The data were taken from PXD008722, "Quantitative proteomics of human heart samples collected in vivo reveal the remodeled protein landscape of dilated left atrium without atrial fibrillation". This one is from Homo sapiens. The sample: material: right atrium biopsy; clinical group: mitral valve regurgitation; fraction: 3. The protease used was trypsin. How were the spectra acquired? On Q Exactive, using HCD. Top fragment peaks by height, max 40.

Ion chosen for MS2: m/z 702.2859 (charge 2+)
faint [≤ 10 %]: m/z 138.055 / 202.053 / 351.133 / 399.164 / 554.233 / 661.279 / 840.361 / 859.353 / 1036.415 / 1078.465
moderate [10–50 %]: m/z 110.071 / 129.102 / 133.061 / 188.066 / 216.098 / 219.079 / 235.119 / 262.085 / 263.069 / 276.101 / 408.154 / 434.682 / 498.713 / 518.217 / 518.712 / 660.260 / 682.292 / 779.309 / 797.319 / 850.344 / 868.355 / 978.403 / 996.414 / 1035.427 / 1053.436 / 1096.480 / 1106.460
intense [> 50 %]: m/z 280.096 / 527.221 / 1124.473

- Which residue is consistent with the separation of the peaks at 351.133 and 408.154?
  The difference is 57.021, which corresponds to glycine (G), residue mass 57.021.

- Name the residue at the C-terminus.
  Asparagine, i.e. N.

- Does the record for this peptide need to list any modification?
  The answer is yes: oxidation on M13.

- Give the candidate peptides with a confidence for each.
  1. HPGDFGADAQGAM(ox)N (prob. 99%)

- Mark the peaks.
    110.07 immonium H
  133.06 y(1)
  216.10 y(2)-CH4SO
  219.08 int AM(ox)
  235.12 b(2)
  262.09 y(2)-H2O
  263.07 y(2)-NH3
  276.10 int GAM(ox)
  280.10 y(2)
  351.13 y(3)
  399.16 b(8) 2+
  408.15 y(4)
  434.68 b(9) 2+
  498.71 b(10) 2+
  518.22 b(11)-H2O 2+
  518.71 b(11)-NH3 2+
  527.22 b(11) 2+
  554.23 b(5)
  682.29 b(7)
  779.31 b(8)-H2O
  797.32 b(8)
  840.36 a(9)
  868.36 b(9)
  978.40 b(10)-H2O
  996.41 b(10)
  1035.43 b(11)-H2O
  1036.42 b(11)-NH3
  1053.44 b(11)
  1096.48 a(12)
  1106.46 b(12)-H2O
  1124.47 b(12)

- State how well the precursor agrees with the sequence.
  The calculated m/z comes out at 702.2859, for an error of 0.0 ppm.

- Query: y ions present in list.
  y1, y2, y3 and y4.